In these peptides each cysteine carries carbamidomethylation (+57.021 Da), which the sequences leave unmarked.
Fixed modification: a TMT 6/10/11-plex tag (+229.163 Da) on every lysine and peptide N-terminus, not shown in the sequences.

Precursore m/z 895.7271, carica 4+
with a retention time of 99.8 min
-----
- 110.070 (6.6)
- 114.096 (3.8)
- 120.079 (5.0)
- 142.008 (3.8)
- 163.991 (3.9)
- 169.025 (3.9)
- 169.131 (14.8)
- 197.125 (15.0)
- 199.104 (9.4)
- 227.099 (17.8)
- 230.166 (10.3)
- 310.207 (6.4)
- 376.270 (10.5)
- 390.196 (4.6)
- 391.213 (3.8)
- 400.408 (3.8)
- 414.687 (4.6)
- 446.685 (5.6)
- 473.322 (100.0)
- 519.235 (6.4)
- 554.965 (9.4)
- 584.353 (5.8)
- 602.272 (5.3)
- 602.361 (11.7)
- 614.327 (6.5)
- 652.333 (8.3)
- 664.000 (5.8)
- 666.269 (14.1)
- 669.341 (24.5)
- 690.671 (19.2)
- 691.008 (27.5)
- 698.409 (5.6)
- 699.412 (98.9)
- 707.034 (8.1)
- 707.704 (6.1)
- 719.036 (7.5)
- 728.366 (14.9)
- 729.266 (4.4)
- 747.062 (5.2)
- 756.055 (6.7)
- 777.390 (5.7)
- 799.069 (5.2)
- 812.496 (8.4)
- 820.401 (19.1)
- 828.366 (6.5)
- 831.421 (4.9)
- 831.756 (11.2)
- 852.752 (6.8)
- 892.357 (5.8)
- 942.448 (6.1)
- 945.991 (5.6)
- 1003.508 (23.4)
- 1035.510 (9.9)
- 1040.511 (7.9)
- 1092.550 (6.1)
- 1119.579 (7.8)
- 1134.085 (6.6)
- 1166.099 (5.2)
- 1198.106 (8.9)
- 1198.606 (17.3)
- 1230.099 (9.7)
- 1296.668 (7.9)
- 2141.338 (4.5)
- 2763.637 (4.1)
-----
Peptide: CEM(ox)PELVQHKLDDIFEPVLIPEPK (confidence 99%)
PTMs: oxidation on M3
Formula: C154[13C]12H266N33[15N]3O46S2
Calculated monoisotopic mass: 3578.9337 Da
Precursor error: -15.2 ppm
Matched intensity: 67%
Assignments: 110.07 imm H, 120.08 imm F, 169.13 internal PV-CO, 197.13 internal PV, 199.10 internal PE-CO, 227.10 internal PE, 230.17 intact tag, 310.21 internal PVL, 376.27 y1, 390.20 b1, 473.32 y2, 519.24 b2, 584.35 y3-H2O, 602.27 b3-CH4SO, 602.36 y3, 652.33 b12+++, 666.27 b3, 690.67 b13+++, 691.01 b13+++ 13C, 699.41 y4, 728.37 b14+++, 777.39 b15+++, 812.50 y5, 820.40 b16+++, 828.37 b5-CH4SO, 852.75 b17+++, 892.36 b5, 1035.51 b13++, 1040.51 b7-CH4SO, 1230.10 b16++

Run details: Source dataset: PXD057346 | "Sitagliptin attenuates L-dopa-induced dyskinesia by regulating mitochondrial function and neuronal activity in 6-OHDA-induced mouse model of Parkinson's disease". Organism of origin: Mus musculus. Conditions of this sample: run type: fraction series; material: striatum; mixed conditions: vehicle + L-dopa and sitagliptin + L-dopa; fraction: fraction 01. The sample was digested using trypsin. The fragmentation method was HCD, and the measurements were made on Orbitrap Exploris 240.